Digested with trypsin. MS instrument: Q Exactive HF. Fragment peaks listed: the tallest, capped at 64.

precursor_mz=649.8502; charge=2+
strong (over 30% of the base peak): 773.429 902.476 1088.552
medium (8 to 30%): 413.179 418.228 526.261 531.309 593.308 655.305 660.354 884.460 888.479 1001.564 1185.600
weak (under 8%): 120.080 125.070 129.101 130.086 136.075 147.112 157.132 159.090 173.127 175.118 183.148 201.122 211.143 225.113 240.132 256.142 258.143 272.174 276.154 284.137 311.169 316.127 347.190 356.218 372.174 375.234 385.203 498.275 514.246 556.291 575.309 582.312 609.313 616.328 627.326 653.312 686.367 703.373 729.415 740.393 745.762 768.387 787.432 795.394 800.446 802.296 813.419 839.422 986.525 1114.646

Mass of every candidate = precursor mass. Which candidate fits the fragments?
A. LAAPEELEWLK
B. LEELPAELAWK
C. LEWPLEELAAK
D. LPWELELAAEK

Answer D: LPWELELAAEK. b and y ions matched: 4 for A, 5 for B, 8 for C and 14 for D.

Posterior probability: 99%
What each peak is:
m/z 129.101: y1-H2O
m/z 130.086: y1-NH3
m/z 147.112: y1
m/z 159.090: imm W
m/z 183.148: a2
m/z 211.143: b2
m/z 256.142: PW-CO internal
m/z 258.143: y2-H2O
m/z 276.154: y2
m/z 284.137: PW internal
m/z 316.127: WE internal
m/z 347.190: y3
m/z 356.218: LEL internal
m/z 372.174: ELE internal
m/z 385.203: ELAA internal
m/z 413.179: PWE internal
m/z 418.228: y4
m/z 526.261: b4
m/z 531.309: y5
m/z 593.308: y10 2+
m/z 655.305: PWELE internal
m/z 660.354: y6
m/z 740.393: a6
m/z 768.387: b6
m/z 773.429: y7
m/z 884.460: y8-H2O
m/z 902.476: y8
m/z 1088.552: y9
m/z 1185.600: y10